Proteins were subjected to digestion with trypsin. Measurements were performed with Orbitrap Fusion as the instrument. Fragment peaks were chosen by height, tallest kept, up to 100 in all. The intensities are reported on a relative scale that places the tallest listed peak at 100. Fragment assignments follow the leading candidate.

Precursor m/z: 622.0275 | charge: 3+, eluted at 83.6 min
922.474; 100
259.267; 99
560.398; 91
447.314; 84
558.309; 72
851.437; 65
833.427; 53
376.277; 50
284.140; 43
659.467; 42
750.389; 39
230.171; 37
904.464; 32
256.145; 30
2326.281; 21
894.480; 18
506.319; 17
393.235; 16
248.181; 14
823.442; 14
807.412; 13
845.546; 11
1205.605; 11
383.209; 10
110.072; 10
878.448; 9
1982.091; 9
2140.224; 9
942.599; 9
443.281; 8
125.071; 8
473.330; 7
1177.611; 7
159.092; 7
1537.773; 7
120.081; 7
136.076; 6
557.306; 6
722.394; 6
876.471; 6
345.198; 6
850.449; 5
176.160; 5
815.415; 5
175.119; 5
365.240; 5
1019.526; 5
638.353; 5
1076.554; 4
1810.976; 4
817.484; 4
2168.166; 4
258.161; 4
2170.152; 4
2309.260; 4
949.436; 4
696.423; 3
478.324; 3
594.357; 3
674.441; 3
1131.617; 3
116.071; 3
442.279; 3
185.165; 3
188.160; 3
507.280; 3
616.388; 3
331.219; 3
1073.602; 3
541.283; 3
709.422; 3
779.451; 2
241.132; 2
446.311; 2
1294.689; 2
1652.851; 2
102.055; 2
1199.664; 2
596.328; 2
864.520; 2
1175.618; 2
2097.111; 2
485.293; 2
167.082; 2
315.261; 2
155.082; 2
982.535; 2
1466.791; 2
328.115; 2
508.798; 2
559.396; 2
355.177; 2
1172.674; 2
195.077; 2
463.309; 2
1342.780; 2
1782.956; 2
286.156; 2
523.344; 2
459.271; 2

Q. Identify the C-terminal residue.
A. K, lysine.

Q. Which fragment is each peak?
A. 102.055: imm. E; 136.076: imm. Y; 159.092: imm. W; 230.171: tag ion; 256.145: PW-CO internal; 258.161: WV-CO internal; 284.140: PW internal; 286.156: WV internal; 355.177: APW internal; 365.240: a1; 376.277: y1; 383.209: PWV internal; 393.235: b1; 447.314: y2; 478.324: a2; 506.319: b2; 560.398: y3; 659.467: y4; 722.394: a4; 750.389: b4; 823.442: a5; 833.427: b5-H2O; 845.546: y5; 851.437: b5; 894.480: a6; 904.464: b6-H2O; 922.474: b6; 942.599: y6; 1019.526: b7; 1177.611: a8; 1205.605: b8

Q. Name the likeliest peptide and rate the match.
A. (+229.16)-YIDETAPWVLAK(+229.16)
Match confidence: confident, 99%

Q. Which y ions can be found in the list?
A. y1, y2, y3, y4, y5 and y6.